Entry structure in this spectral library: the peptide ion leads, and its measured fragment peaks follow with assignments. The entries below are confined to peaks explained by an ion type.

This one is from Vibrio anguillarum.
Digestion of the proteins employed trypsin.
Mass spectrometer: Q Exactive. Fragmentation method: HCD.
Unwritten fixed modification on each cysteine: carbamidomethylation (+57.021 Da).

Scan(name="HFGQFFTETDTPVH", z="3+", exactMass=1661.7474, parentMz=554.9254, peak_list=[(120.081,999,"imm(F)"),(156.077,467,"y1"),(203.103,49,"int. TE-CO"),(213.087,14,"int. TE-H2O"),(217.083,14,"int. TD"),(231.098,18,"int. TE"),(231.113,18,"int. FT-H2O"),(249.124,13,"int. FT"),(255.145,14,"y2"),(257.140,46,"a2"),(285.135,92,"b2"),(333.156,16,"int. FGQ"),(342.156,17,"b3"),(352.198,105,"y3"),(453.246,37,"y4"),(470.216,92,"b4"),(589.288,15,"a5"),(617.283,65,"b5"),(764.352,15,"b6")])
Est. probability: 0.99

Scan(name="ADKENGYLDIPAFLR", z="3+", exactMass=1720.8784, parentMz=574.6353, peak_list=[(120.081,370,"imm(F)"),(136.076,551,"imm(Y)"),(141.102,210,"int. PA-CO"),(158.093,73,"y1-NH3"),(159.076,19,"a2"),(169.097,278,"int. PA"),(175.119,414,"y1"),(187.072,69,"b2"),(193.097,58,"int. GY-CO"),(201.123,122,"int. LD-CO"),(219.113,20,"int. AF"),(221.092,23,"int. GY"),(229.118,155,"int. LD"),(233.165,77,"int. FL-CO"),(261.159,42,"int. FL"),(271.177,62,"y2-NH3"),(288.203,58,"y2"),(297.156,22,"b3-H2O"),(302.184,143,"y5++"),(315.166,20,"b3"),(316.166,183,"int. PAF"),(335.135,24,"int. NGY"),(418.246,39,"y3-NH3"),(426.199,24,"b4-H2O"),(429.249,24,"int. IPAF"),(435.271,160,"y3"),(444.210,50,"b4"),(506.309,298,"y4"),(558.252,41,"b5"),(586.335,53,"y5-NH3"),(603.362,999,"y5"),(615.276,40,"b6"),(716.446,99,"y6"),(761.309,23,"b7-NH3"),(778.336,52,"b7"),(831.471,87,"y7"),(944.554,19,"y8"),(1006.449,96,"b9")])
Est. probability: 0.99

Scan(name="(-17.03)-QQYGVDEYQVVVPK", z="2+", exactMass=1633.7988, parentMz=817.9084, peak_list=[(129.102,329,"y1-H2O"),(130.086,123,"y1-NH3"),(136.076,711,"imm(Y)"),(147.113,252,"y1"),(157.097,64,"int. GV"),(169.134,47,"int. VP-CO"),(197.129,62,"int. VP"),(199.144,46,"int. VV"),(212.103,82,"a2"),(221.092,113,"int. YG"),(226.155,192,"y2-H2O"),(228.134,39,"int. QV"),(240.098,233,"b2"),(244.166,999,"y2"),(245.077,97,"int. DE"),(272.124,30,"int. GVD"),(292.129,107,"int. QY"),(327.203,40,"int. QVV"),(343.234,305,"y3"),(344.146,27,"int. VDE"),(375.166,125,"a3"),(386.134,32,"b3-NH3"),(391.198,59,"int. YQV"),(403.161,487,"b3"),(408.140,61,"int. DEY"),(421.172,27,"int. EYQ"),(435.188,102,"int. YGVD"),(442.303,64,"y4"),(460.183,527,"b4"),(490.266,32,"int. YQVV"),(520.239,26,"int. EYQV"),(531.257,126,"a5"),(536.200,86,"int. DEYQ"),(541.372,41,"y5"),(559.252,183,"b5"),(669.429,38,"y6"),(674.278,54,"b6"),(803.322,47,"b7"),(832.493,36,"y7"),(1076.564,90,"y9")])
Est. probability: 0.99